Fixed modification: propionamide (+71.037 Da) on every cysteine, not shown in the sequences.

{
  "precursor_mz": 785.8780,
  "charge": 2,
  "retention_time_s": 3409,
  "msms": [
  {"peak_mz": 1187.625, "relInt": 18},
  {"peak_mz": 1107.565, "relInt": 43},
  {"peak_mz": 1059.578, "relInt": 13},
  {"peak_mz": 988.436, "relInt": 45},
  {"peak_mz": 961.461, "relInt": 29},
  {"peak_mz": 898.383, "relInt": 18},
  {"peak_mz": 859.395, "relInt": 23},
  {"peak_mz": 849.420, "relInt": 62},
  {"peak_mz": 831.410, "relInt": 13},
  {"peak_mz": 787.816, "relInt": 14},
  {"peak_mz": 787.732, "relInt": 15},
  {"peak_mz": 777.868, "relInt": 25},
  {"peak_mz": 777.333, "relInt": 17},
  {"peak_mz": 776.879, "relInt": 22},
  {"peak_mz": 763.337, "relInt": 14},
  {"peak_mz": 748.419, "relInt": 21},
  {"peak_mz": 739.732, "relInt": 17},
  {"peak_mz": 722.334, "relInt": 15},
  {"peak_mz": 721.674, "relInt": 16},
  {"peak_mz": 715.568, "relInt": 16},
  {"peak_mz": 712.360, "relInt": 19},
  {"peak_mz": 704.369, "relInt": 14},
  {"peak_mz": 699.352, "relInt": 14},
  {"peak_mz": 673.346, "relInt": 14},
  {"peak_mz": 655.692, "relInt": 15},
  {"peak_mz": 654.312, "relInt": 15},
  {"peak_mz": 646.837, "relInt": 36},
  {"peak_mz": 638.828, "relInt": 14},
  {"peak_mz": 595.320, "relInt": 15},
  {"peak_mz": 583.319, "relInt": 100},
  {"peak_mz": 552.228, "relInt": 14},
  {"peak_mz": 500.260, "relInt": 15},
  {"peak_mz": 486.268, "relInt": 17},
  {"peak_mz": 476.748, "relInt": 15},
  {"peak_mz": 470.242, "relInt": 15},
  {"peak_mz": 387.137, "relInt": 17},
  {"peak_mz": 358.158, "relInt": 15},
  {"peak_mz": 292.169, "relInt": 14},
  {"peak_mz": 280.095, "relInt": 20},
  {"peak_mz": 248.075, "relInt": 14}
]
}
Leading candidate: YDSVSGLHEPPVDR
Assignment confidence: highly likely
PTMs: none; Molecular formula: C68H103N19O24; Precursor mass error: -0.6 ppm; Share of listed intensity explained: 44%; Bond coverage: 6 of 13; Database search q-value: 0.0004; Termini: one end was not made by the enzyme
Matched peaks: y4 at 486.268; b5 at 552.228; y5 at 583.319; y12^2+ at 646.837; y6 at 712.360; b7 at 722.334; p-H2O^2+ at 776.879; y7-H2O at 831.410; y7 at 849.420; b8 at 859.395; b9 at 988.436; y11-H2O at 1187.625

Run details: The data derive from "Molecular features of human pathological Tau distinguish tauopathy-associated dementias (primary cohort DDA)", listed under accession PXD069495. Taxonomy: Homo sapiens. Recorded for this sample: material: cerebral cortex; clinical group: chronic traumatic encephalopathy; extract: sarkosyl-insoluble fraction. Protease: trypsin. Measured on timsTOF Pro.